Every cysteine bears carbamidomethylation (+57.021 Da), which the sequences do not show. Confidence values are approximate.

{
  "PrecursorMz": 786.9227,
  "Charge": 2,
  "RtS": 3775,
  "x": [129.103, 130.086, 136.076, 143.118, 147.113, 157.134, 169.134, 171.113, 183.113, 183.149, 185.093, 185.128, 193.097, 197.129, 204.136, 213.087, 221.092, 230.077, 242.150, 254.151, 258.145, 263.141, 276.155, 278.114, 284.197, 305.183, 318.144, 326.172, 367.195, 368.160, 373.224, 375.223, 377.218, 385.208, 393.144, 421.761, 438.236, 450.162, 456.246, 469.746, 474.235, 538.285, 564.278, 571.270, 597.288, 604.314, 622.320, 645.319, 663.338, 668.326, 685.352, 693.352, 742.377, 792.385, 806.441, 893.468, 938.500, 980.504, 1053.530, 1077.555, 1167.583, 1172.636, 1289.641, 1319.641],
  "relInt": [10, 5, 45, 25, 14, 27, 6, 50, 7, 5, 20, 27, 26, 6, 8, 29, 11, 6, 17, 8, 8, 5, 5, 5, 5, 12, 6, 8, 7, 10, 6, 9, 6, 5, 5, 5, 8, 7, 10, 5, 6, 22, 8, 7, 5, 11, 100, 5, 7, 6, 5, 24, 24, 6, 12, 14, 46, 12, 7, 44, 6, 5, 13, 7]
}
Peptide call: AVLPDPSSLAPGYTGK, 0.90
Modifications: none
Cleavages seen: 11 of 15
Precursor neutral mass: 1571.831 Da
Ions assigned: 147.11: y1 | 204.14: y2 | 305.18: y3 | 622.32: y6 | 693.35: y7 | 806.44: y8 | 893.47: y9 | 980.50: y10 | 1077.56: y11 | 1289.64: y13 | 645.32: y13++ | 171.11: b2 | 284.20: b3 | 129.10: y1-H2O | 130.09: y1-NH3 | 604.31: y6-H2O | 438.24: y9-H2O++ | 143.12: a2 | 157.13: internal LA-CO | 185.09: internal PS | 185.13: internal LA | 193.10: internal GY-CO | 213.09: internal PD | 221.09: internal GY | 318.14: internal PGY | 326.17: internal LPD | 385.21: internal PSSL | 456.25: internal PSSLA | 597.29: internal PDPSSL | 136.08: imm. Y

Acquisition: Enzymatic digestion was performed using trypsin. Peptides were fragmented with HCD and the spectra were recorded on Q Exactive.